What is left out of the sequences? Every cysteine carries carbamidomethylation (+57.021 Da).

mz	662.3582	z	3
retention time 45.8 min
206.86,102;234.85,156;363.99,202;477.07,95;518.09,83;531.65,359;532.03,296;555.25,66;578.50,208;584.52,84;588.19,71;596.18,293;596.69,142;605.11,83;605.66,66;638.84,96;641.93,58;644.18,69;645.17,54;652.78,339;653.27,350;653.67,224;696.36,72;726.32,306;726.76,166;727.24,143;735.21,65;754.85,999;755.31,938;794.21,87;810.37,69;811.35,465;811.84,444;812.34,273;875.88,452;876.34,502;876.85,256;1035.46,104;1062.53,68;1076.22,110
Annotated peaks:
y8 810.37
y10 +PQ 1035.46
y10 2+ 518.09
y11 2+ +R 596.18
y12 2+ +I 653.27
y13 2+ +F 726.32
y14 2+ +G 754.85
y15 2+ +L 811.35
y16 2+ +E 876.34
y16 3+ 584.52
y17 3+ +Y 638.84
b2 +AY 234.85
b3 +E 363.99
b4 +L 477.07
b7 +GFI 794.21
b10 2+ +RPQ 588.19
y7-NH3 696.36
a2 206.86
Possible identities:
1. AYELGFIRPQPATVHTGK - very high
PTMs: none
Calculated mass: 1984.0530 Da
Precursor mass error: -0.1 ppm
Explained intensity: 46%
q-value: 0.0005
Neutral mass: 1984.053 Da

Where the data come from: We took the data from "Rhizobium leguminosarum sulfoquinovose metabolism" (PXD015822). In terms of species, the sample is from Rhizobium cf. leguminosarum. The sample: material: whole cell lysate; treatment: sulfoquinovose. Digestion of the proteins employed trypsin. Fragment spectra were generated by CID and measured on LTQ Orbitrap Elite. Fragments were measured at unit resolution, so match them within 0.5 m/z.